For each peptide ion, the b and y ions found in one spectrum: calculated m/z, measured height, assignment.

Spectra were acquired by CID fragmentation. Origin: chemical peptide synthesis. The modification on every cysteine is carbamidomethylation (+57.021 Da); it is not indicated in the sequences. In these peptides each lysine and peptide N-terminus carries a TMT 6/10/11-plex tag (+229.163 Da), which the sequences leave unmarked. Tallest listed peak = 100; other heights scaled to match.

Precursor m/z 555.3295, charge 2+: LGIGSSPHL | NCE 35
(269.161,11) (y2), (343.254,4) (b1),
(355.695,2) (y7^2), (366.214,22) (y3),
(400.276,3) (b2), (453.246,2) (y4),
(489.782,100) (b8^2), (513.360,8) (b3),
(540.278,4) (y5), (570.381,5) (b4),
(597.299,4) (y6), (657.413,10) (b5),
(710.383,2) (y7), (744.445,66) (b6),
(767.405,5) (y8), (841.498,7) (b7),
(978.557,1) (b8)

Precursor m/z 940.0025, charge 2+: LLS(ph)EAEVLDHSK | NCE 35
(343.254,11) (b1), (376.276,70) (y1),
(456.338,18) (b2), (463.308,14) (y2),
(464.277,3) (y6^2), (528.798,3) (y7^2),
(564.317,4) (y8^2), (600.367,100) (y3),
(623.337,3) (b3), (628.838,7) (y9^2),
(708.852,1) (b10^2), (712.337,5) (y10^2),
(715.394,22) (y4), (752.379,32) (b4),
(768.879,5) (y11^2), (823.416,28) (b5),
(828.478,26) (y5), (927.546,16) (y6),
(952.459,7) (b6), (1051.527,14) (b7),
(1056.589,13) (y7), (1127.626,18) (y8),
(1164.611,8) (b8), (1256.668,19) (y9),
(1279.638,34) (b9), (1416.697,3) (b10),
(1423.667,6) (y10), (1503.729,3) (b11),
(1536.751,4) (y11)

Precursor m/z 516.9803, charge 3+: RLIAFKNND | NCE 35
(193.639,19) (b1^2), (248.088,19) (y2),
(250.181,12) (b2^2), (306.723,25) (b3^2),
(342.242,31) (b4^2), (362.131,12) (y3),
(386.271,19) (b1), (415.776,31) (b5^2),
(469.251,12) (y6^2), (499.355,44) (b2),
(582.335,12) (y8^2), (594.405,87) (b6^2),
(612.439,19) (b3), (651.427,100) (b7^2),
(683.477,25) (b4), (708.448,19) (b8^2),
(719.389,37) (y4), (830.545,12) (b5),
(866.457,37) (y5), (937.494,25) (y6),
(1050.578,6) (y7)

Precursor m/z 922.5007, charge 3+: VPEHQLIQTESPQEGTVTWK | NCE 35
(329.239,12) (b1), (346.700,6) (b4^2),
(376.276,62) (y1), (410.729,31) (b5^2),
(426.291,4) (b2), (460.774,2) (y6^2),
(467.271,42) (b6^2), (523.813,27) (b7^2),
(525.295,2) (y7^2), (555.334,15) (b3),
(562.355,46) (y2), (587.843,85) (b8^2),
(589.324,8) (y8^2), (637.851,85) (y9^2),
(663.403,96) (y3), (681.367,8) (y10^2),
(692.393,23) (b4), (702.888,58) (b10^2),
(745.888,10) (y11^2), (746.404,100) (b11^2),
(762.471,40) (y4), (794.930,8) (b12^2),
(796.412,8) (y12^2), (820.451,31) (b5),
(858.960,50) (b13^2), (860.441,25) (y13^2),
(863.519,46) (y5), (923.481,2) (b14^2),
(933.536,19) (b6), (951.992,35) (b15^2),
(973.525,17) (y15^2), (1002.515,38) (b16^2),
(1037.555,6) (y16^2), (1046.620,50) (b7),
(1049.583,33) (y7), (1052.050,35) (b17^2),
(1102.573,29) (b18^2), (1106.084,4) (y17^2),
(1170.605,6) (y18^2), (1174.678,21) (b8),
(1177.641,21) (y8), (1195.613,25) (b19^2),
(1219.132,17) (y19^2), (1274.694,92) (y9),
(1275.726,54) (b9), (1361.726,44) (y10),
(1404.768,17) (b10), (1490.769,10) (y11),
(1491.800,33) (b11), (1591.817,8) (y12),
(1719.875,2) (y13)

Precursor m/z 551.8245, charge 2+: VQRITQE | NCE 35
(276.119,11) (y2), (323.680,2) (y5^2),
(329.239,34) (b1), (363.745,6) (b4^2),
(377.167,12) (y3), (387.709,13) (y6^2),
(414.269,30) (b5^2), (457.297,37) (b2),
(478.298,100) (b6^2), (490.251,12) (y4),
(613.398,10) (b3), (646.352,11) (y5),
(726.482,9) (b4), (774.410,52) (y6),
(827.530,13) (b5), (955.589,5) (b6)

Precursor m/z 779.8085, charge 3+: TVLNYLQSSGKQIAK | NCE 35
(331.218,29) (b1), (376.276,40) (y1),
(430.286,37) (b2), (447.313,50) (y2),
(523.360,15) (y5^2), (543.370,38) (b3),
(551.871,21) (y6^2), (560.397,37) (y3),
(595.387,23) (y7^2), (638.903,40) (y8^2),
(657.413,52) (b4), (688.456,33) (y4),
(702.932,31) (y9^2), (759.474,38) (y10^2),
(820.477,50) (b5), (825.485,65) (b11^2),
(841.006,27) (y11^2), (889.514,71) (b12^2),
(898.028,48) (y12^2), (933.561,40) (b6),
(946.056,48) (b13^2), (954.570,100) (y13^2),
(981.575,35) (b14^2), (1004.104,40) (y14^2),
(1045.713,15) (y5), (1061.619,29) (b7),
(1102.735,15) (y6), (1148.651,10) (b8),
(1189.767,13) (y7), (1235.683,6) (b9),
(1276.799,19) (y8), (1292.705,4) (b10),
(1404.858,10) (y9), (1517.942,4) (y10)

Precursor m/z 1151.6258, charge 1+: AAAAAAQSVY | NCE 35
(372.244,11) (b2), (443.282,26) (b3),
(514.319,40) (b4), (585.356,58) (b5),
(656.393,60) (b6), (784.451,100) (b7),
(871.484,89) (b8), (970.552,58) (b9)